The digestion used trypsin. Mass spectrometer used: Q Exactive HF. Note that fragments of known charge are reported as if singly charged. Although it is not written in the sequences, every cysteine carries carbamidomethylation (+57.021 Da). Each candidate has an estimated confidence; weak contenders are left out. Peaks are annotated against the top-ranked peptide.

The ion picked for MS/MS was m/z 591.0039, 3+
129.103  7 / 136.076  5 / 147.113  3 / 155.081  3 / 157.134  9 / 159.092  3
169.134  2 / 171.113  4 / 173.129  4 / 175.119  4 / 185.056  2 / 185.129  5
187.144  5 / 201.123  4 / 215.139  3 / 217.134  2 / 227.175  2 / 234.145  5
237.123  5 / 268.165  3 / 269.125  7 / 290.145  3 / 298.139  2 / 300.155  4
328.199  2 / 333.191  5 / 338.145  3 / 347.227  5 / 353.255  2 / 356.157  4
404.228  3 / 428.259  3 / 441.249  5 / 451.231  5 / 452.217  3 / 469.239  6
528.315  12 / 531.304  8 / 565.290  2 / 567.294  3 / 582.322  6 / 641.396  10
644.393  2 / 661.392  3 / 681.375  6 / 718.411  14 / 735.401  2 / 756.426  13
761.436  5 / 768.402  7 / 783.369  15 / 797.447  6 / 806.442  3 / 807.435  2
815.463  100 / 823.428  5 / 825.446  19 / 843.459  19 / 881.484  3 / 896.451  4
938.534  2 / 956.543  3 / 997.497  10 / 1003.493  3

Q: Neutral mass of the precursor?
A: Using (m/z − 1.00728) × 3, the mass is 1769.990 Da.

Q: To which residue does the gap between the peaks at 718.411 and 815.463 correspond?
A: Delta = 97.052; match: proline (P) (residue mass 97.053).

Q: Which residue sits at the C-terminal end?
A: Lysine, K.

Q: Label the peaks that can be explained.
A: 147.11: y1, 234.15: y2, 347.23: y3, 661.39: y6, 718.41: y7, 815.46: y8, 328.20: b3, 528.32: b5, 641.40: b6, 756.43: b7, 843.46: b8, 956.54: b9, 129.10: y1-H2O, 797.45: y8-H2O, 825.45: b8-H2O, 938.53: b9-H2O, 155.08: internal PG, 173.13: internal SL-CO, 201.12: internal SL, 227.18: internal LI, 268.17: internal LPG, 269.13: internal PGN, 356.16: internal PGNS, 469.24: internal PGNSL, 582.32: internal PGNSLL

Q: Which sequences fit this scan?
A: KAQSLIDSLPGNSLLSK, probability 0.99

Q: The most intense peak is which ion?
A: m/z: 815.463 | Ion: y8 | Description: the last 8 residues (PGNSLLSK), charge 1+

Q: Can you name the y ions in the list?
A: y1, y2, y3, y6, y7 and y8.

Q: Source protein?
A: ATP synthase subunit 4 (BJF96_g2123, A0A2J8DAR9), residues 47 to 63.

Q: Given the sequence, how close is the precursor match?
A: The error is +0.7 ppm, given a calculated m/z of 591.0035.